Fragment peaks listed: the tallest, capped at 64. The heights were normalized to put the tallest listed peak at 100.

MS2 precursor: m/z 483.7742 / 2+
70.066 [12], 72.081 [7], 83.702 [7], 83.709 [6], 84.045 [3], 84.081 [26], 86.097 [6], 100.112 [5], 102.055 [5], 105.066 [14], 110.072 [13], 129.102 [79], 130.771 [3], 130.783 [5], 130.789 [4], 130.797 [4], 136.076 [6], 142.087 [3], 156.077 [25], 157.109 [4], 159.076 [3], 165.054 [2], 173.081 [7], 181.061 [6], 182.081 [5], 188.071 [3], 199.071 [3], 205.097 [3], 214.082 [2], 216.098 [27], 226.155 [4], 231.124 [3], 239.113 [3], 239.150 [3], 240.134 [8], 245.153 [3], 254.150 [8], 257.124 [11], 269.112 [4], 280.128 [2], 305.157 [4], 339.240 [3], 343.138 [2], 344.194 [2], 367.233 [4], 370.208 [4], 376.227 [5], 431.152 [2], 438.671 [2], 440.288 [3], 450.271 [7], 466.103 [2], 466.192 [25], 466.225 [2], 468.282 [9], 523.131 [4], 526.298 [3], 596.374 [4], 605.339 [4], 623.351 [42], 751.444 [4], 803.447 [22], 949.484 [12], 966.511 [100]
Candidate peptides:
1. SQKPGVLTH, 99%
Elemental formula: C42H71N13O13
Precursor mass error: +4.6 ppm
Explained intensity: 36%
Backbone bonds with an ion: 6 of 8
Protein match: Protein FAM216A (FAM216A, Q8WUB2)
Protein positions: 142-150
Observed mass: 965.534 Da
What each peak is: 156.077 -> y1+ | 257.124 -> y2+ | 370.208 -> y3+ | 526.298 -> y5+ | 623.351 -> y6+ | 751.444 -> y7+ | 376.227 -> y7++ | 216.098 -> b2+ | 344.194 -> b3+ | 239.113 -> y2-H2O+ | 605.339 -> y6-H2O+ | 199.071 -> b2-NH3+ | 254.150 -> PGV internal | 367.233 -> PGVL internal | 468.282 -> PGVLT internal | 70.066 -> Imm-P | 72.081 -> Imm-V | 84.045 -> Imm-Q-NH3 | 84.081 -> Imm-K-NH3 | 86.097 -> Imm-L/I | 110.072 -> Imm-H

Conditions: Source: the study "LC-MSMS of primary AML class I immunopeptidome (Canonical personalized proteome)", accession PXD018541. Sampled organism(s): Homo sapiens. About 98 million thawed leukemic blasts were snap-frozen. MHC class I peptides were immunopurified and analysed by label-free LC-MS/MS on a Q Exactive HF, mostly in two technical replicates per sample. Sample details: material: leukemic blasts; clinical group: acute myeloid leukemia; extract: MHC class I peptides. Which protease was used? None; the peptides were measured undigested. The instrument used was Q Exactive HF.